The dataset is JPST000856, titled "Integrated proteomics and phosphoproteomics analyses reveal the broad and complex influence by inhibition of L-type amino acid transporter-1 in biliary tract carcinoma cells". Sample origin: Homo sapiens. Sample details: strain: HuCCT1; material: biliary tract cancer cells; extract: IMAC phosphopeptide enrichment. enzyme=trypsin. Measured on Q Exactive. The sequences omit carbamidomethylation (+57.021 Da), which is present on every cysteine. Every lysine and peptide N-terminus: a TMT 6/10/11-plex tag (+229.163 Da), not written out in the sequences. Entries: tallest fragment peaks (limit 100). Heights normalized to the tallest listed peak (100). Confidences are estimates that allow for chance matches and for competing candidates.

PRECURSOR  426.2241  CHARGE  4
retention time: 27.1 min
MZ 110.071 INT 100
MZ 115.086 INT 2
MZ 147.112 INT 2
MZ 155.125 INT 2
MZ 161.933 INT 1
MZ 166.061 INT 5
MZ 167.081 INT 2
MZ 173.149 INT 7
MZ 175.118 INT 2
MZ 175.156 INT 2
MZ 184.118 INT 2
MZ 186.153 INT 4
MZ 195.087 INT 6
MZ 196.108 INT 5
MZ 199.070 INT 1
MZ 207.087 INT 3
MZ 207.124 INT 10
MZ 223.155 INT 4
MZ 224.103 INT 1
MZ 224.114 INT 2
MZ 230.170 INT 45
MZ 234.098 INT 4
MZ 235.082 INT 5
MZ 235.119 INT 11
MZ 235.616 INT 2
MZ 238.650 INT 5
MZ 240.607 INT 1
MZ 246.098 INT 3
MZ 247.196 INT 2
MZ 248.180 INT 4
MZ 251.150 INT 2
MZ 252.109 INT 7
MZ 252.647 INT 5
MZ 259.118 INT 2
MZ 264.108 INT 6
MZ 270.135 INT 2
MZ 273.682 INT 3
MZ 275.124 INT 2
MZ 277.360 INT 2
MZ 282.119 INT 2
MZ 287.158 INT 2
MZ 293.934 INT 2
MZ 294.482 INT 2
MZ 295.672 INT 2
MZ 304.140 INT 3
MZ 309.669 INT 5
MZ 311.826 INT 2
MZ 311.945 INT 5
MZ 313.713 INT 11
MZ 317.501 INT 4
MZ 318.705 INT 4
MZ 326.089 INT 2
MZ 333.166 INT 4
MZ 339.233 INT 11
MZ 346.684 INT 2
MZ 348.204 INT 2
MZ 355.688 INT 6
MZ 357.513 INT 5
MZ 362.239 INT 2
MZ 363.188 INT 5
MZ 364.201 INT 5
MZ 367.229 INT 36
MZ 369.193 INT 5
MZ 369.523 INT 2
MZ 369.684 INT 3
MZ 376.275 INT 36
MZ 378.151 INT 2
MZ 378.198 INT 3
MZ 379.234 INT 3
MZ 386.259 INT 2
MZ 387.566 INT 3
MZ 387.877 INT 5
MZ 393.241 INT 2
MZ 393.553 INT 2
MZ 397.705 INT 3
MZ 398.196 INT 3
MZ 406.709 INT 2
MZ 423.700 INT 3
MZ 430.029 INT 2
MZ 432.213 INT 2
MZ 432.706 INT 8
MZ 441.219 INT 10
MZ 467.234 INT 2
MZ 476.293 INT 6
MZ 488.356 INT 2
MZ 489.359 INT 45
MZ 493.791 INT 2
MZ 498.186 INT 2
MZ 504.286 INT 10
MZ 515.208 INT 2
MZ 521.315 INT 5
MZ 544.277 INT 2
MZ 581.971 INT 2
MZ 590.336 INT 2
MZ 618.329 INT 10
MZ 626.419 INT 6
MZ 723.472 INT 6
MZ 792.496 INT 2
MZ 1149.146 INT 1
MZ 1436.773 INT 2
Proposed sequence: HHNHGS[+79.9663]PHLK (99%)
Molecular formula: C66[13C]8H115N22[15N]2O20P | Calculated mass: 1700.8666 Da | Mass error: +0.4 ppm | Source protein: Cyclin-L1 (CCNL1, Q9UK58) | Location: 440-449 | Species: Homo sapiens | Observed mass: 1700.867 Da
Peaks accounted for: 376.275 is y1, 489.359 is y2, 626.419 is y3, 313.713 is y3++, 723.472 is y4, 362.239 is y4++, 367.229 is b1, 184.118 is b1++, 504.286 is b2, 252.647 is b2++, 618.329 is b3, 309.669 is b3++, 378.198 is b4++, 406.709 is b5++, 792.496 is y5-H3PO4, 493.791 is y7-H3PO4++, 369.193 is b4-H2O++, 369.684 is b4-NH3++, 397.705 is b5-H2O++, 398.196 is b5-NH3++, 441.219 is b6-H3PO4++, 339.233 is a1, 476.293 is a2, 590.336 is a3, 195.087 is int. HG, 207.124 is int. PH-CO, 223.155 is int. HL-CO, 224.114 is int. HN-CO, 235.119 is int. PH, 251.150 is int. HL, 252.109 is int. HN, 348.204 is int. PHL, 110.071 is imm(H), 230.170 is cleaved tag